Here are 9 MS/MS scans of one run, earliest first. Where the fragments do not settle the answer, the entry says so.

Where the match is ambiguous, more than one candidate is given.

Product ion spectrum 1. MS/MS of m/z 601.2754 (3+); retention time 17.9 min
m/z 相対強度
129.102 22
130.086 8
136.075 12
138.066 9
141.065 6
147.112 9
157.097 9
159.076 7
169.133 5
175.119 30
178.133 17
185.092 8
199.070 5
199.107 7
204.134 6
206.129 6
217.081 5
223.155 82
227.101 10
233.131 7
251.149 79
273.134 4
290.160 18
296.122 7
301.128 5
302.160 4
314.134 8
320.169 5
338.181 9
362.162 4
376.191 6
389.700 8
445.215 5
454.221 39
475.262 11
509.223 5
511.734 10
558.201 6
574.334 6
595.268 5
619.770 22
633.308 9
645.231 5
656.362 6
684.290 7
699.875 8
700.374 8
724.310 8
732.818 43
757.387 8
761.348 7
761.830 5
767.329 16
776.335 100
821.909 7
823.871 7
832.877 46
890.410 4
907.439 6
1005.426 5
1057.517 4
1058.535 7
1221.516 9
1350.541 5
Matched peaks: y1+ (175.119) | y5++ (389.700) | y6+ (907.439) | y6++ (454.221) | y7++ (511.734) | y9++ (619.770) | y10++ (684.290) | y11++ (732.818) | y12++ (776.335) | y13++ (832.877) | b2+ (251.149) | b3+ (338.181) | y6-NH3+ (890.410) | y6-H2O++ (445.215) | y7-NH3+ (1005.426) | y9-NH3+ (1221.516) | y10-NH3+ (1350.541) | y11-NH3++ (724.310) | y12-H2O++ (767.329) | y13-H2O++ (823.871) | b3-H2O+ (320.169) | a2+ (223.155) | prec-H2O+++ (595.268) | internal SP-CO (157.097) | internal SP (185.092) | internal ES-H2O (199.070) | internal PE-CO (199.107) | internal ES (217.081) | internal PE (227.101) | internal SPE-H2O (296.122) | internal SPE (314.134) | internal PESED (558.201)
Top candidate: HLSPESEDEQD(+57.02)FRR
Match probability: 60%
Also possible: HLSPESEDE(+57.02)QDFRR 10%
These differ only in where the modification sits.

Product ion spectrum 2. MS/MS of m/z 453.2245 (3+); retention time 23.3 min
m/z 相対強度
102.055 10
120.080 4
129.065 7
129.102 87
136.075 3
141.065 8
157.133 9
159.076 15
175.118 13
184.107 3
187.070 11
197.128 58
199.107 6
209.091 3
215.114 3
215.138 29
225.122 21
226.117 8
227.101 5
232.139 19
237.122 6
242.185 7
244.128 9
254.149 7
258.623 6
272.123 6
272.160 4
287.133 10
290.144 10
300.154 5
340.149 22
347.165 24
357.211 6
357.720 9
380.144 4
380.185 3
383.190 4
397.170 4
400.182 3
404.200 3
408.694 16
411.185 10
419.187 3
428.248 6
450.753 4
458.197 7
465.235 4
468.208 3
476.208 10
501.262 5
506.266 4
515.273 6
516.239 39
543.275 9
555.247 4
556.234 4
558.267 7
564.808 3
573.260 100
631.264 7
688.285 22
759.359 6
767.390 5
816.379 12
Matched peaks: y1+ (175.118) | y2+ (347.165) | y3+ (476.208) | y4+ (573.260) | y4++ (287.133) | y5+ (688.285) | y6+ (816.379) | y6++ (408.694) | y7++ (465.235) | y9++ (558.267) | y3-H2O+ (458.197) | y4-H2O+ (555.247) | y4-NH3+ (556.234) | y6-NH3++ (400.182) | b2-H2O+ (225.122) | b3-H2O+ (340.149) | b4-H2O+ (411.185) | b7-H2O+ (767.390) | a1+ (102.055) | a2+ (215.138) | internal DA-CO (159.076) | internal DA (187.070) | internal PE-CO (199.107) | internal PE-H2O (209.091) | internal PE (227.101) | internal IK (242.185) | internal KD (244.128) | internal LDA (300.154) | internal IKD (357.211) | internal DAIK (428.248)
Top candidate: ELDAIKDPED(+57.02)R
Match probability: 45%
Also possible: ELDAIKDPE(+57.02)DR 20%
These differ only in where the modification sits.

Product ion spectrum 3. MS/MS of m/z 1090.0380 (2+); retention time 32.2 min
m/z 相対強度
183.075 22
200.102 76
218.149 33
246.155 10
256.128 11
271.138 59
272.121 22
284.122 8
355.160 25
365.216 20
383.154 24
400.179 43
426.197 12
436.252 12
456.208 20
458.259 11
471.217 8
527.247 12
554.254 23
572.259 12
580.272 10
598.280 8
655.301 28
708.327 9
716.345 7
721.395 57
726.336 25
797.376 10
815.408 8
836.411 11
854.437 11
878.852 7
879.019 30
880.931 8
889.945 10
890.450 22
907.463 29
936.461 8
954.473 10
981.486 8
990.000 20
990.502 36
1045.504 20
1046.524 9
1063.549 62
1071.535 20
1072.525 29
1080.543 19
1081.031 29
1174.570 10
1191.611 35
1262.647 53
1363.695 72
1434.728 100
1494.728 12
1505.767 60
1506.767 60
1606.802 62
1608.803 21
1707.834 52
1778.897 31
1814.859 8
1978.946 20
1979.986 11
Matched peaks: y2+ (218.149) | y3+ (365.216) | y4+ (436.252) | y6+ (721.395) | y7+ (836.411) | y8+ (907.463) | y10+ (1063.549) | y11+ (1191.611) | y12+ (1262.647) | y13+ (1363.695) | y14+ (1434.728) | y15+ (1505.767) | y16+ (1606.802) | y17+ (1707.834) | y17++ (854.437) | y18+ (1778.897) | y18++ (889.945) | y19++ (954.473) | y20+ (1978.946) | y20++ (990.000) | b2+ (200.102) | b3+ (271.138) | b4+ (400.179) | b5+ (471.217) | b6+ (572.259) | y8-NH3+ (890.450) | y10-NH3+ (1046.524) | y11-NH3+ (1174.570) | y18-H2O++ (880.931) | y20-NH3++ (981.486) | y21-NH3++ (1045.504) | b2-NH3+ (183.075) | b4-NH3+ (383.154) | b6-H2O+ (554.254) | b7-H2O+ (655.301) | b8-H2O+ (726.336) | b9-H2O+ (797.376) | prec-H2O++ (1080.543) | prec-NH3++ (1081.031) | internal AEA (272.121) | y20++ isotope (990.502) | y15+ isotope (1506.767)
Top candidate: AQAEATTAATAQGVADREAFAK selected as M+1
Match probability: 90%
Modified residues: none; Molecular formula: C91H148N28O34; Calculated mass: 2177.0713 Da; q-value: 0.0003; Source protein: 60S ribosomal protein L7 (PTTT1_LOCUS23247, A0A8J9T5X0); Location: 20-41; Species: Phaeodactylum tricornutum; Residues whose order the peaks leave open: A1-Q2, G13-V14, R17-E18, A21-K22

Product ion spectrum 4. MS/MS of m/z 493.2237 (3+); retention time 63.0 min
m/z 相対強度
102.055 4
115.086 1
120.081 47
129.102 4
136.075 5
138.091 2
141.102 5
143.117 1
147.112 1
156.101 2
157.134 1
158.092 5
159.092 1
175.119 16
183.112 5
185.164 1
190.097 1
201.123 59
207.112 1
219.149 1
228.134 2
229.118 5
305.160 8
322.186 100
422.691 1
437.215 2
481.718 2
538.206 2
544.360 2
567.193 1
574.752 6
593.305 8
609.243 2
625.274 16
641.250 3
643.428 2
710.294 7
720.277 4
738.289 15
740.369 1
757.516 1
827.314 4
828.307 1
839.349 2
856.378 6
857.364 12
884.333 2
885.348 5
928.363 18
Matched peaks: y1+ (175.119) | y2+ (322.186) | y3+ (437.215) | y5+ (593.305) | y6+ (740.369) | y10++ (574.752) | y11++ (625.274) | b2+ (229.118) | b5+ (538.206) | b6+ (609.243) | b7+ (738.289) | b8+ (885.348) | y1-NH3+ (158.092) | y2-NH3+ (305.160) | b7-H2O+ (720.277) | a2+ (201.123) | a7+ (710.294) | a8+ (857.364) | immonium E (102.055) | immonium F (120.081)
Top candidate: DLTGEAEFVGDFR with a sodium ion in place of a proton (+21.982 Da); the site is not settled
Match probability: 90%

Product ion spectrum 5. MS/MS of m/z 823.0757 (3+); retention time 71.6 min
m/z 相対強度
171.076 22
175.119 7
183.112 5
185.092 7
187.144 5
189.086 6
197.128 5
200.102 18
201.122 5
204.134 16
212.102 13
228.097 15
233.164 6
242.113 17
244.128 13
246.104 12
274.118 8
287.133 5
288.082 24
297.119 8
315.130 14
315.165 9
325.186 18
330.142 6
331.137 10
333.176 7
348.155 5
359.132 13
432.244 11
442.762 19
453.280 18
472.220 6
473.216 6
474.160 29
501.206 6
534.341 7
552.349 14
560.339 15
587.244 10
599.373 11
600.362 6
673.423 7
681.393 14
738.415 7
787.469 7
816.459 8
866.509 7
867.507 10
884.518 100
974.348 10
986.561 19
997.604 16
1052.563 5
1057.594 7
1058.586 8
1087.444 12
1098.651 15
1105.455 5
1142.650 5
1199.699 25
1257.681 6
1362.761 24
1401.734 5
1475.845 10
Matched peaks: y2+ (204.134) | y3+ (333.176) | y4+ (432.244) | y5+ (560.339) | y6+ (673.423) | y7+ (787.469) | y8+ (884.518) | y8++ (442.762) | y9+ (997.604) | y10+ (1098.651) | y11+ (1199.699) | y12+ (1362.761) | y13+ (1475.845) | b9+ (1105.455) | y3-H2O+ (315.165) | y8-H2O+ (866.509) | b3-H2O+ (228.097) | b4-H2O+ (315.130) | b5-H2O+ (501.206) | b9-H2O+ (1087.444) | internal TS-H2O (171.076) | internal TS (189.086) | internal PN (212.102) | internal SW (274.118) | internal D(+57.02)D (288.082) | internal LPN (325.186) | internal WD(+57.02)-CO (331.137) | internal WD(+57.02) (359.132) | internal PNLK (453.280) | internal WD(+57.02)D (474.160) | internal PNLKV (552.349) | internal D(+57.02)DWL (587.244) | internal PNLKVE (681.393)
Top candidate: SGTSWD(+57.02)DWLYTTLPNLKVEGK
Match probability: 35%
Also possible: SGTSWDD(+57.02)WLYTTLPNLKVEGK 35%
These differ only in where the modification sits.

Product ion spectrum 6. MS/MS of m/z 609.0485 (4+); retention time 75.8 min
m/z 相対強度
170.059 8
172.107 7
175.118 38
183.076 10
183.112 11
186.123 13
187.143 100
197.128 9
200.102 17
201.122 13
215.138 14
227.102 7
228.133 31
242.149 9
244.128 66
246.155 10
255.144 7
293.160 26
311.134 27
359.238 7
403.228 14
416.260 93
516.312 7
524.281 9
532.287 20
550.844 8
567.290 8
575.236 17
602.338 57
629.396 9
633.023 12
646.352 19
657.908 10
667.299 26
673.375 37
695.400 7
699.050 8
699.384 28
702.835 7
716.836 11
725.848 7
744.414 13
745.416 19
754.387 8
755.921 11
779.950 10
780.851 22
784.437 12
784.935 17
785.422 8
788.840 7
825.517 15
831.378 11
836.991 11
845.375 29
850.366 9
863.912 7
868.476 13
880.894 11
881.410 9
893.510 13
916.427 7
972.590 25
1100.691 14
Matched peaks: y1+ (175.118) | y2+ (246.155) | y3+ (359.238) | y4+ (416.260) | y5+ (602.338) | y6+ (673.375) | y7+ (744.414) | b2+ (228.133) | b7+ (850.366) | y5-NH3++ (293.160) | internal GLA (242.149)
Top candidate: INVEQDLPSDLAVQEAAWGLAR with a calcium ion in place of two protons (+37.947 Da) (unlocalised)
Match probability: 40%

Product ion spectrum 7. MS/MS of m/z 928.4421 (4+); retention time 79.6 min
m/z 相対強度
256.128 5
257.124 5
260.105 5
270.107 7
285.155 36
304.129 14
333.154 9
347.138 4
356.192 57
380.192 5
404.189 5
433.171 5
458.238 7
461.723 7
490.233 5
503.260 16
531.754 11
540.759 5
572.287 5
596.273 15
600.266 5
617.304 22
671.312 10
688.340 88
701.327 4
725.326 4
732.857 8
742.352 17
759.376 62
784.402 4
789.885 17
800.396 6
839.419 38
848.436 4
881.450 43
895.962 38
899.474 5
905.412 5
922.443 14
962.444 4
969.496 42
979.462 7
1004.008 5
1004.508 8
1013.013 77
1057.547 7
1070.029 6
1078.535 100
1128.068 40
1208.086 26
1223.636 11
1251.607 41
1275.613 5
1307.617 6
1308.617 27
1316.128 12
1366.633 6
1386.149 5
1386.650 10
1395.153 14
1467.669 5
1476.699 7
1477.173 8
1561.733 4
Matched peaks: y6+ (784.402) | y7+ (881.450) | y11+ (1308.617) | y12++ (732.857) | y13++ (789.885) | y14++ (839.419) | y15++ (895.962) | y16++ (969.496) | y17++ (1013.013) | y18++ (1078.535) | y19++ (1128.068) | y20++ (1208.086) | y21++ (1251.607) | y22++ (1316.128) | y23++ (1366.633) | y24++ (1395.153) | y25++ (1476.699) | b2+ (285.155) | b3+ (356.192) | b4+ (503.260) | b5+ (617.304) | b6+ (688.340) | b7+ (759.376) | b8+ (922.443) | b9+ (979.462) | y13-NH3+ (1561.733) | y17-H2O++ (1004.008) | y17-NH3++ (1004.508) | y18-NH3++ (1070.029) | y22-NH3++ (1307.617) | y24-H2O++ (1386.149) | y24-NH3++ (1386.650) | y25-H2O++ (1467.669) | b6-NH3+ (671.312) | b7-NH3+ (742.352) | b8-NH3+ (905.412) | b9-NH3+ (962.444) | internal NAA (257.124) | internal C(+57.02)V (260.105) | internal NAF (333.154) | internal SC(+57.02)V (347.138) | internal AFNA (404.189)
Top candidate: (+57.02)-INAFNAAYGTESC(+57.02)VMSFIVNRPSNEPGFYLER
Match probability: 75%

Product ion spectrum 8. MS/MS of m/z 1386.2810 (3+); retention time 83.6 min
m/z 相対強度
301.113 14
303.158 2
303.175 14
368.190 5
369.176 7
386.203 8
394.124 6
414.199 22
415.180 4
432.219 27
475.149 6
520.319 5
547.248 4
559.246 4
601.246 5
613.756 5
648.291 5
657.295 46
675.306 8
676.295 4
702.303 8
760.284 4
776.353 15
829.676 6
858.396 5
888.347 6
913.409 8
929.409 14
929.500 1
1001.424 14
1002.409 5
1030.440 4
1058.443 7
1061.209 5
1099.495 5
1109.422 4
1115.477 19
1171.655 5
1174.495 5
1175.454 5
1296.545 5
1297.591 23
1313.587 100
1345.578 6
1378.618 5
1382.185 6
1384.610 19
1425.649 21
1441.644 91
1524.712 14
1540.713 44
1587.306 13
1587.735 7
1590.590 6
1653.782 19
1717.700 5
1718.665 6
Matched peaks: y2+ (303.175) | y3+ (432.219) | y4+ (547.248) | y6+ (675.306) | y7+ (776.353) | y8+ (929.409) | y9+ (1115.477) | y11+ (1313.587) | y11++ (657.295) | y12+ (1384.610) | y13+ (1441.644) | y14+ (1540.713) | y15+ (1653.782) | b4+ (301.113) | b5+ (414.199) | b9+ (888.347) | b10+ (1001.424) | b11+ (1058.443) | b17+ (1717.700) | y11-NH3+ (1296.545) | y11-H2O++ (648.291) | a5+ (386.203) | internal EVEG (415.180) | internal PM(+15.99)DD (475.149)
Top candidate: AGGDLPM(+15.99)DDIGDATNEEVEGLDC(+57.02)LIVGAPTWH(+15.99)TGADEQR
Match probability: 40%
Also possible: AGGDLPM(+15.99)DDIGDATNEEVEGLDC(+57.02)LIVGAPTW(+15.99)HTGADEQR 20%; AGGDLPM(+15.99)DDIGDATNEEVEGLDC(+57.02)LIVGAP(+15.99)TWHTGADEQR 10%
These differ only in where the modification sits.

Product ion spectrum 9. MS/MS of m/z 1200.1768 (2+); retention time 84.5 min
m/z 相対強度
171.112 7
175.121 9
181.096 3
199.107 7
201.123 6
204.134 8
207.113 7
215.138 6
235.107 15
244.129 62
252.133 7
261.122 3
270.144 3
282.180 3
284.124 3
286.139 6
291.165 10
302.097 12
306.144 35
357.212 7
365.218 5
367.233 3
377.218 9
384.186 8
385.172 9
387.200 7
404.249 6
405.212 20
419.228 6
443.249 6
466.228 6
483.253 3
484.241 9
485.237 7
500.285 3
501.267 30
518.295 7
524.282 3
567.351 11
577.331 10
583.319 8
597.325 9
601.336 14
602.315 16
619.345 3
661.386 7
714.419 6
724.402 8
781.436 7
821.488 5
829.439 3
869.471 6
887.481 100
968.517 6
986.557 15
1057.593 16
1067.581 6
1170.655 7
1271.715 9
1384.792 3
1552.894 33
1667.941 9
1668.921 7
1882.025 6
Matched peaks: nothing assigned
Top candidate: unidentified

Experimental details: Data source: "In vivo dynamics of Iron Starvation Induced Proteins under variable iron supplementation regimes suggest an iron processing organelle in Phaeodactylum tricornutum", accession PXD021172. organism=Phaeodactylum tricornutum. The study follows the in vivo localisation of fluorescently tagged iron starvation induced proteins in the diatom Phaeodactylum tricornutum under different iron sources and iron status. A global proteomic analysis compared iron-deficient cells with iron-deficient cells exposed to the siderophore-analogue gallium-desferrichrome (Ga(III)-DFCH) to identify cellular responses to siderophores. The sample: material: cells. Protein cleavage by trypsin. Recorded on Q Exactive Plus.